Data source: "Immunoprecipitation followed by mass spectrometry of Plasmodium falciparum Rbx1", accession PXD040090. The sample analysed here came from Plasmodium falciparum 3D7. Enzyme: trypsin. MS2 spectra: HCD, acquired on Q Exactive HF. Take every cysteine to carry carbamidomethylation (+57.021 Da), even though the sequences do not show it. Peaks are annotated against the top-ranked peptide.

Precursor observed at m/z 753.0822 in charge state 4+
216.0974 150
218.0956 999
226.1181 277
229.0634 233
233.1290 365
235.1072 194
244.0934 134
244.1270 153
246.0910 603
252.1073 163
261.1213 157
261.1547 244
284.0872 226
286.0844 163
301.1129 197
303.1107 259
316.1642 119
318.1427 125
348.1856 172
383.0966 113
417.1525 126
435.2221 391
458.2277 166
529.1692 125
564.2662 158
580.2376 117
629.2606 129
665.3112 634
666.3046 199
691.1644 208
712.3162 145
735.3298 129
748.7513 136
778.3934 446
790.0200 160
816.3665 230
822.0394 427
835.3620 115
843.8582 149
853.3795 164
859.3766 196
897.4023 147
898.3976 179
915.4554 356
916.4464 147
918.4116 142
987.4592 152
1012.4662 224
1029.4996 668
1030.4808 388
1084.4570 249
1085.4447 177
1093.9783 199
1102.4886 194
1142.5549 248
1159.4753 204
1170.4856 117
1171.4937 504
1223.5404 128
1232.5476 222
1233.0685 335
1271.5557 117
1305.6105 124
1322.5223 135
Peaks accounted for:
| m/z | ion |
|---|---|
| 261.1547 | y2+ +NK |
| 348.1856 | y3+ +S |
| 435.2221 | y4+ +S |
| 564.2662 | y5+ +E |
| 665.3112 | y6+ +T |
| 778.3934 | y7+ +L |
| 915.4554 | y8+ +H |
| 458.2277 | y8++ |
| 1029.4996 | y9+ +N |
| 918.4116 | y16++ |
| 1030.4808 | y18++ +SH |
| 1102.4886 | y20++ +GS |
| 735.3298 | y20+++ |
| 1232.5476 | y22++ +PY |
| 822.0394 | y22+++ |
| 246.0910 | b2+ +NM |
| 303.1107 | b3+ +G |
| 417.1525 | b4+ +N |
| 1223.5404 | b22++ |
| 244.1270 | y2-NH3+ |
| 1012.4662 | y9-NH3+ |
| 859.3766 | y15-NH3++ |
| 1093.9783 | y20-NH3++ |
| 229.0634 | b2-NH3+ |
| 286.0844 | b3-NH3+ |
| 529.1692 | b5-NH3+ |
| 629.2606 | b12-H2O++ |
| 218.0956 | a2+ |
| 216.0974 | internal-TN |
| 233.1290 | internal-PY-CO |
| 244.0934 | internal-NE |
| 252.1073 | internal-NH |
| 261.1213 | internal-PY |
| 301.1129 | internal-GNE |
| 318.1427 | internal-PYG |
ID: NMGNEPYGSSHTNNSNYINHLTESSNK, near certain
Chemical formula: C123H185N39O48S; Explained intensity: 64%; Source protein: Putative cell division cycle ATPase (PF07_0047, P46468); Taxon: Plasmodium falciparum; Observed mass: 3008.300 Da; Order not shown by the fragments: N1-M2, P6-Y7, G8-S9, S10-H11, T12-I18, N26-K27